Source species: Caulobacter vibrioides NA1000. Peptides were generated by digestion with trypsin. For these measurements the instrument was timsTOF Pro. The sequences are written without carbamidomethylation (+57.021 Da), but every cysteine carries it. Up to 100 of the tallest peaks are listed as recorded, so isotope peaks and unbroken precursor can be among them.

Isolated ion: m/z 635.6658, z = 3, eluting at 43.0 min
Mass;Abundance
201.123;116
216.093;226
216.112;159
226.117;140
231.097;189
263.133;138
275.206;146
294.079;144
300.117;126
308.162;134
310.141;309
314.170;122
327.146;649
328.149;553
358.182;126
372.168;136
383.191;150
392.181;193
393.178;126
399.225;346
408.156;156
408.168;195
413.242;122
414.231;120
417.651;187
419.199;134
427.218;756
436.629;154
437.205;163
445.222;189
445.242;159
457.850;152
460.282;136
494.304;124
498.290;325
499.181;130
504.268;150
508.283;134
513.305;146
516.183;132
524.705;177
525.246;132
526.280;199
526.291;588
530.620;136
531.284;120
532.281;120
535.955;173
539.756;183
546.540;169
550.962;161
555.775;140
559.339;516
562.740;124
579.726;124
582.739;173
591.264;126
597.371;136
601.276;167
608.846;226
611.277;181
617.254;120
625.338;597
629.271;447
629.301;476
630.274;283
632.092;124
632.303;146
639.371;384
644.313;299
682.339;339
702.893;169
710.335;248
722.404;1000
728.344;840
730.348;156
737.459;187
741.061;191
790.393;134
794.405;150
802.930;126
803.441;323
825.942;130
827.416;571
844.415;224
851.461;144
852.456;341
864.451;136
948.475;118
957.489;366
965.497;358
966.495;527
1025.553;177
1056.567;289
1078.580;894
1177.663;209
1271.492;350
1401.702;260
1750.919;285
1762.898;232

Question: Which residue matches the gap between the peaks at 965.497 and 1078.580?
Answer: Gap of 113.083 observed, consistent with residue mass 113.084 for leucine or isoleucine (L/I).

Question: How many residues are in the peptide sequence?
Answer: It has 17 residues.

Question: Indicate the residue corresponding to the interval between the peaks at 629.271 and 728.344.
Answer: The spacing comes out at 99.073. That corresponds to valine (V), residue mass 99.068.

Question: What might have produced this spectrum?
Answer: SDVPTEVVINEYVEIAK (confident, 99%)

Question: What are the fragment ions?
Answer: {"201.123": "y2-NH3", "310.141": "int(PTE-H2O)", "314.170": "int(EIA)", "328.149": "int(PTE)", "392.181": "int(EYV)", "413.242": "int(VEIA)", "427.218": "int(VPTE)", "460.282": "y4", "526.291": "int(PTEVV)", "531.284": "y9-NH3++", "559.339": "y5", "611.277": "b6-H2O", "629.271": "b6", "630.274": "b6 M+1", "639.371": "int(PTEVVI)", "710.335": "b7-H2O", "722.404": "y6", "728.344": "b7", "827.416": "b8", "851.461": "y7", "948.475": "y8-NH3", "965.497": "y8", "1078.580": "y9", "1177.663": "y10"}

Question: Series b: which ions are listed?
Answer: b6, b7 and b8.

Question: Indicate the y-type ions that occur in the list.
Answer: y4, y5, y6, y7, y8, y9 and y10.

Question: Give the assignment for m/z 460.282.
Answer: m/z 460.282 is y4: the last 4 residues (EIAK), charge 1+.

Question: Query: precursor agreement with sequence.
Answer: Error -1.2 ppm vs. calculated m/z 635.6666.